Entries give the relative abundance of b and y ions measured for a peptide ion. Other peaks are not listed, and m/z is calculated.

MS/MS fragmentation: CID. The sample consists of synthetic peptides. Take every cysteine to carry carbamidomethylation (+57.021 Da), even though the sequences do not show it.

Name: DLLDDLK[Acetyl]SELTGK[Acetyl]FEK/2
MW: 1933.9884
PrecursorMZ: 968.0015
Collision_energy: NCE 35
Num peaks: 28
342.202 2 b3
423.224 33 y3
457.229 5 b4
572.256 7 b5
593.329 13 y4
625.835 1 y10^2+
650.351 62 y5
685.340 14 b6
751.398 50 y6
797.404 3 y13^2+
853.946 17 y14^2+
855.446 40 b7
864.483 31 y7
910.488 2 y15^2+
942.478 12 b8
993.525 24 y8
1071.521 13 b9
1080.557 100 y9
1184.604 17 b10
1250.663 38 y10
1285.652 21 b11
1342.674 3 b12
1363.747 7 y11
1478.774 7 y12
1512.779 20 b13
1593.801 8 y13
1659.848 4 b14
1788.890 4 b15

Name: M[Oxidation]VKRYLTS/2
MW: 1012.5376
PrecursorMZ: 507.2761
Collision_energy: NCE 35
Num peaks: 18
207.098 26 y2
247.111 23 b2
266.157 11 b4^2+
320.182 2 y3
347.689 7 b5^2+
375.206 4 b3
384.224 12 y6^2+
404.231 71 b6^2+
433.758 23 y7^2+
454.755 100 b7^2+
483.245 12 y4
531.307 17 b4
639.346 46 y5
694.370 10 b5
767.441 55 y6
807.455 40 b6
866.509 4 y7
908.502 1 b7

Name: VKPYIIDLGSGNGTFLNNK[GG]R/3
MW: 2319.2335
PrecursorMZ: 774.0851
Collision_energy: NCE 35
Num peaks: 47
228.171 5 b2
357.731 1 b6^2+
379.717 2 y5^2+
417.257 4 y2
453.251 5 y6^2+
471.787 2 b8^2+
488.287 3 b4
500.297 2 b9^2+
503.775 2 y7^2+
531.300 7 y3
532.286 4 y8^2+
572.324 2 b11^2+
589.307 4 y9^2+
601.371 3 b5
617.818 4 y10^2+
629.346 3 b12^2+
645.343 26 y4
657.856 4 b13^2+
661.334 7 y11^2+
689.845 13 y12^2+
708.380 7 b14^2+
714.455 6 b6
746.387 23 y13^2+
758.427 19 y5
781.914 2 b15^2+
803.900 6 y14^2+
829.482 8 b7
838.456 3 b16^2+
860.442 17 y15^2+
895.478 4 b17^2+
905.495 14 y6
916.984 9 y16^2+
942.566 4 b8
952.499 3 b18^2+
998.516 6 y17^2+
999.587 4 b9
1006.543 4 y7
1047.042 100 y18^2+
1063.564 4 y8
1073.568 4 b19^2+
1086.619 2 b10
1111.090 1 y19^2+
1143.641 1 b11
1234.629 2 y10
1321.661 2 y11
1378.682 3 y12
1491.766 2 y13

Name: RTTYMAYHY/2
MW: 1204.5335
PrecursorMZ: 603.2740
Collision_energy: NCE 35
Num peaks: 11
319.140 20 y2
482.203 6 y3
512.737 67 b8^2+
522.267 35 b4
553.241 3 y4
653.308 6 b5
684.281 1 y5
724.345 21 b6
887.408 100 b7
1024.467 3 b8
1049.440 1 y8

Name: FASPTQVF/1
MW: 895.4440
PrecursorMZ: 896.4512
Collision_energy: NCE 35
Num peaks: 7
393.213 2 y3
504.245 2 b5
591.314 53 y5
632.304 21 b6
678.346 35 y6
731.372 100 b7
749.383 2 y7

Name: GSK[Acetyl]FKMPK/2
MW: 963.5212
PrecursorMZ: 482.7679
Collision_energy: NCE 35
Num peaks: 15
145.061 1 b2
147.113 17 y1
244.166 73 y2
315.166 28 b3
375.206 62 y3
409.715 17 b7^2+
410.741 82 y6^2+
454.257 28 y7^2+
462.235 24 b4
503.301 22 y4
590.330 16 b5
650.369 78 y5
721.370 100 b6
818.423 18 b7
820.475 10 y6

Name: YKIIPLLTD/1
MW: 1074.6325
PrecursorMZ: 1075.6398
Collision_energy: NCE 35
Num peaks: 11
348.177 2 y3
405.250 3 b3
518.334 9 b4
558.313 100 y5
615.386 10 b5
671.397 21 y6
728.471 24 b6
784.482 3 y7
841.555 87 b7
912.576 3 y8
942.602 67 b8

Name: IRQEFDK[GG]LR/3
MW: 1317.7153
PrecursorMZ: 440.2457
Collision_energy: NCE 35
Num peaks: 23
175.119 17 y1
199.629 3 b3^2+
264.150 8 b4^2+
265.674 21 y3^2+
270.192 15 b2
288.203 77 y2
323.188 73 y4^2+
337.685 20 b5^2+
395.198 28 b6^2+
396.722 51 y5^2+
398.251 12 b3
461.243 3 y6^2+
516.267 45 b7^2+
525.272 3 y7^2+
527.294 65 b4
530.341 53 y3
572.809 15 b8^2+
603.323 100 y8^2+
645.368 71 y4
674.362 27 b5
789.389 19 b6
792.436 11 y5
1031.527 1 b7

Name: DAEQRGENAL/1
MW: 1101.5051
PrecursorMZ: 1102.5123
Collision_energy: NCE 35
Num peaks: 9
600.274 5 b5
657.295 2 b6
659.347 2 y6
786.338 12 b7
787.406 35 y7
900.381 4 b8
916.448 2 y8
971.418 6 b9
987.485 100 y9

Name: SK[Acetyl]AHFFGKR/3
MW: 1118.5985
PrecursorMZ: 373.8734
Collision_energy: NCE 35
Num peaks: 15
175.119 3 y1
254.156 2 y4^2+
258.145 12 b2
307.158 2 b5^2+
327.690 13 y5^2+
329.182 3 b3
360.235 9 y3
396.219 9 y6^2+
431.738 100 y7^2+
466.241 9 b4
473.251 2 b8^2+
507.304 8 y4
516.791 10 y8^2+
613.309 2 b5
654.372 7 y5

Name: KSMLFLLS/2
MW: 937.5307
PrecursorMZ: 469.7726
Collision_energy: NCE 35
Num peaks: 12
219.134 12 y2
332.218 13 y3
347.175 2 b3
360.709 3 b6^2+
417.251 71 b7^2+
460.259 100 b4
479.286 9 y4
592.370 2 y5
607.327 26 b5
720.411 43 b6
810.443 9 y7
833.495 62 b7

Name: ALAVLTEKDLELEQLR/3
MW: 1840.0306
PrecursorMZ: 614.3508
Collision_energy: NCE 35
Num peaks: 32
185.128 5 b2
256.166 10 b3
288.203 8 y2
329.698 15 y5^2+
355.234 16 b4
394.219 3 y6^2+
416.262 18 y3
450.761 3 y7^2+
468.318 15 b5
471.269 5 b9^2+
508.275 2 y8^2+
527.811 13 b10^2+
545.304 35 y4
569.366 11 b6
572.322 8 y9^2+
592.332 31 b11^2+
636.843 16 y10^2+
648.874 31 b12^2+
658.388 35 y5
687.367 56 y11^2+
698.408 5 b7
713.395 10 b13^2+
743.909 73 y12^2+
777.425 16 b14^2+
787.431 16 y6
793.443 29 y13^2+
826.503 2 b8
828.962 100 y14^2+
833.967 19 b15^2+
941.530 10 b9
1054.614 6 b10
1183.657 13 b11